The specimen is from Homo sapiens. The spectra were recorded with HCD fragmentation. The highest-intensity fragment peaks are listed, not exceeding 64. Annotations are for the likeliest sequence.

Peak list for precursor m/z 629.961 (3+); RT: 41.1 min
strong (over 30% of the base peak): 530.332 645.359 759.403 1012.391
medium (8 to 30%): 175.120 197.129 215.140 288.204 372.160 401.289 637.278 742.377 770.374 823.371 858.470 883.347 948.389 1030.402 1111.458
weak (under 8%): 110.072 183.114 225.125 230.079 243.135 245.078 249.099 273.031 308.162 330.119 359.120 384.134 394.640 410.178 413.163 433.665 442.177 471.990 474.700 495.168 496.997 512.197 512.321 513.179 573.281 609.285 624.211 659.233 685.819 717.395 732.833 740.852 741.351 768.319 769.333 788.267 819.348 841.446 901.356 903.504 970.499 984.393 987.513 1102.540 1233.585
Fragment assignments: 175.12 y1 +R | 288.20 y2 +I | 401.29 y3 +L | 530.33 y4 +E | 645.36 y5 +D | 759.40 y6 +N | 858.47 y7 +V | 987.51 y8 +E | 1102.54 y9 +D | 1233.59 y10 +M | 685.82 y11^2 +H | 823.37 y13^2 +M[+15.9949]Q | 243.14 b2 +EL | 901.36 b7 | 1030.40 b8 +E | 512.32 y4-H2O | 742.38 y6-NH3 | 841.45 y7-NH3 | 740.85 y12-H2O^2 | 225.13 b2-H2O | 372.16 b3-H2O | 637.28 b5-H2O | 768.32 b6-H2O | 883.35 b7-H2O | 442.18 b7-H2O^2 | 1012.39 b8-H2O | 1111.46 b9-H2O | 215.14 a2 | 230.08 internal ND | 245.08 internal DE | 359.12 internal NDE | 384.13 internal HMD | 413.16 internal M[+15.9949]QH | 512.20 internal QHMD | 513.18 internal HMDE | 110.07 immonium H | 741.35 y12-H2O^2 M+1
Top hit: ELM[+15.9949]QHMDEVNDELIR
Match confidence: 99%
Close rivals: n/a
Modifications: oxidation on M3; Molecular formula: C77H126N22O29S2; Calculated mass: 1886.8502 Da; Share of listed intensity explained: 79%; Bonds covered: 12 of 14; From protein: Epidermal growth factor receptor kinase substrate 8-like protein 2 (EPS8L2, Q9H6S3); Order not shown by the fragments: E1-L2, M3-Q4